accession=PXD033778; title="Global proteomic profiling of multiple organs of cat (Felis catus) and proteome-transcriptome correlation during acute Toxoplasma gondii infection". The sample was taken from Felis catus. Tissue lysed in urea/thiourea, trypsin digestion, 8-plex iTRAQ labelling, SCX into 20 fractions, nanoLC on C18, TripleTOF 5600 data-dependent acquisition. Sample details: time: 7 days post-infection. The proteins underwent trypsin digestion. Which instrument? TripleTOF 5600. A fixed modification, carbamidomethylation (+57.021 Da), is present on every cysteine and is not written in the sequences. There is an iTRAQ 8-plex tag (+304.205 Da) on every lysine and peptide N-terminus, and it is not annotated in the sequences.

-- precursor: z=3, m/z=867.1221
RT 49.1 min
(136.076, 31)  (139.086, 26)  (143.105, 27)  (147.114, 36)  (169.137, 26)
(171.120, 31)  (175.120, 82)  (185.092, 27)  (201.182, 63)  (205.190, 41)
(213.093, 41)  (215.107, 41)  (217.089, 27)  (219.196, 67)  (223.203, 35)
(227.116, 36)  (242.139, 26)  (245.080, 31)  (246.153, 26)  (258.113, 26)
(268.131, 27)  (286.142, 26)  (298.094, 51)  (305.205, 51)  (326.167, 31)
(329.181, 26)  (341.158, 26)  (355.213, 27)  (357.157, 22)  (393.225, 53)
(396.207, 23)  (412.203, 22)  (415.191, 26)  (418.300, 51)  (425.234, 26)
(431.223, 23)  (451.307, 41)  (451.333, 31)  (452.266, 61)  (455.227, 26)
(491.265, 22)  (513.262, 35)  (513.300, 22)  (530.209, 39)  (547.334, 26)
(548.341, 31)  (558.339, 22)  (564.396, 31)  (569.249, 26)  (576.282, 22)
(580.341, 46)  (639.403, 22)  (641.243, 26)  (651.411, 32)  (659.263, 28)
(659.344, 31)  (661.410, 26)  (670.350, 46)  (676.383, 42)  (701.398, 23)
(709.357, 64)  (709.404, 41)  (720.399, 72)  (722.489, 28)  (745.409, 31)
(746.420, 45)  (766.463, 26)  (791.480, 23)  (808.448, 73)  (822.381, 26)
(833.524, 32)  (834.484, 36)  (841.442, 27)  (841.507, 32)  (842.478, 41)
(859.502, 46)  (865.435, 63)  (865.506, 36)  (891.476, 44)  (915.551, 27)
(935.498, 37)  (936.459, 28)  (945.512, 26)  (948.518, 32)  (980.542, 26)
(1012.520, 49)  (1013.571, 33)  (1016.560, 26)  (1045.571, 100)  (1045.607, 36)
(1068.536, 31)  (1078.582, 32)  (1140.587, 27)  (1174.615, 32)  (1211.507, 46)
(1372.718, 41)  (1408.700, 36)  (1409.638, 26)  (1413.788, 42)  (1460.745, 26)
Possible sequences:
* FQEVGFQSPTEPDIVIDFAR, probability 0.99
Calculated mass: 2598.3273 Da
Precursor error: +6.6 ppm
Share of listed intensity explained: 17%
Bond coverage: 11 of 19
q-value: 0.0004
Observed mass: 2598.344 Da
Residues the ladder does not order: F1-Q2, E3-V4, G5-Q7, P9-T10, D13-I14, V15-D17
Annotated peaks: y1 at 175.120; y2 at 246.153; y3 at 393.225; b2 at 580.341; y6 at 720.399; b4 at 808.448; y8 at 948.518; y9 at 1045.571; b7 at 1140.587; y10 at 1174.615; y12 at 1372.718; b10-NH3 at 1408.700